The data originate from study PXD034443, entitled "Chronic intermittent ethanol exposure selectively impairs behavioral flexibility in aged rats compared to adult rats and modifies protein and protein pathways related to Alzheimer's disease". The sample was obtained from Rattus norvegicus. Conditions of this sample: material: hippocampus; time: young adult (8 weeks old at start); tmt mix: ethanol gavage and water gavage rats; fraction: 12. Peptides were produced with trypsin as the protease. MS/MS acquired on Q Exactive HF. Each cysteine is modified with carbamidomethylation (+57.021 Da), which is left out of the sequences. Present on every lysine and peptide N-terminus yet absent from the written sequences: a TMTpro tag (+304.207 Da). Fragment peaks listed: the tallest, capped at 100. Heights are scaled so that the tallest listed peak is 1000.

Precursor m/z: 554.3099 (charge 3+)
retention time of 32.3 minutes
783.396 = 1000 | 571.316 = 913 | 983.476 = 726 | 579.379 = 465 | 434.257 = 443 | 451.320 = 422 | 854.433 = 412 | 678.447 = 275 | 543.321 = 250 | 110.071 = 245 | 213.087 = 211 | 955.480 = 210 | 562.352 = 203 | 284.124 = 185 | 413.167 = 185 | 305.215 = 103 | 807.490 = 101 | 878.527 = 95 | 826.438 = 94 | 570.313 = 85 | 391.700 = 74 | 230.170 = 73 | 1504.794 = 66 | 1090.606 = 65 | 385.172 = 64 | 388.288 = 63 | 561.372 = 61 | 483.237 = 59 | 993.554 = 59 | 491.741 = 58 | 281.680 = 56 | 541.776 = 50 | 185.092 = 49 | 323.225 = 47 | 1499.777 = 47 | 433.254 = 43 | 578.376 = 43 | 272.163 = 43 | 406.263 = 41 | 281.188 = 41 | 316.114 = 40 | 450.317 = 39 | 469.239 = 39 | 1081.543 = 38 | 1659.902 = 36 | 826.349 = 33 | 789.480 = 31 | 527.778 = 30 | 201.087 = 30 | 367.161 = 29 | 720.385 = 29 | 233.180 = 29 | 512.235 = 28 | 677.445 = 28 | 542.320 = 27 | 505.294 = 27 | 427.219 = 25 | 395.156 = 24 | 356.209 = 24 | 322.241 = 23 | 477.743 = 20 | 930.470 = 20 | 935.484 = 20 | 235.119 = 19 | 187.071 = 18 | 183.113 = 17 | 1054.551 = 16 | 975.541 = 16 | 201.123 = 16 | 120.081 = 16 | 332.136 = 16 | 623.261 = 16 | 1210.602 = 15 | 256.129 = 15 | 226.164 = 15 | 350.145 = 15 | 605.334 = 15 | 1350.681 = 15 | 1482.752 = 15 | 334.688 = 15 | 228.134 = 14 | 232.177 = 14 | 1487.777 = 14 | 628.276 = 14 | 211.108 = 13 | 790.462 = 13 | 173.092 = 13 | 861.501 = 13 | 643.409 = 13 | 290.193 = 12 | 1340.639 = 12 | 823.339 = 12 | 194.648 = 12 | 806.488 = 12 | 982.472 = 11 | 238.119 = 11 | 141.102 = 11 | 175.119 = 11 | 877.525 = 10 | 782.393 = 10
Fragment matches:
110.071 → imm. H
173.092 → AE-CO internal
185.092 → PD-CO internal
187.071 → DA internal
201.087 → AE internal
213.087 → PD internal
226.164 → y1²⁺
228.134 → VQ internal
235.119 → HP internal
281.680 → y2-NH3²⁺
284.124 → PDA internal
290.193 → y2²⁺
305.215 → whole tag
316.114 → DAE internal
334.688 → b3²⁺
350.145 → HPD internal
406.263 → a1
413.167 → PDAE internal
434.257 → b1
451.320 → y1
483.237 → b6-H2O²⁺
512.235 → PDAEV internal
541.776 → b7²⁺
543.321 → a2
561.372 → y2-H2O
562.352 → y2-NH3
571.316 → b2
579.379 → y2
605.334 → y8-H2O²⁺
678.447 → y3
783.396 → b4
789.480 → y4-H2O
790.462 → y4-NH3
807.490 → y4
826.438 → a5
854.433 → b5
861.501 → y5-NH3
878.527 → y5
955.480 → a6
975.541 → y6-H2O
983.476 → b6
993.554 → y6
1090.606 → y7
1210.602 → b8
Proposed peptides: {"EHPDAEVQK": 0.99}
Molecular formula: C60[13C]14H119N15[15N]4O23 | Bonds covered: 8 of 8 | Observed mass: 1659.908 Da | Order taken from the database: none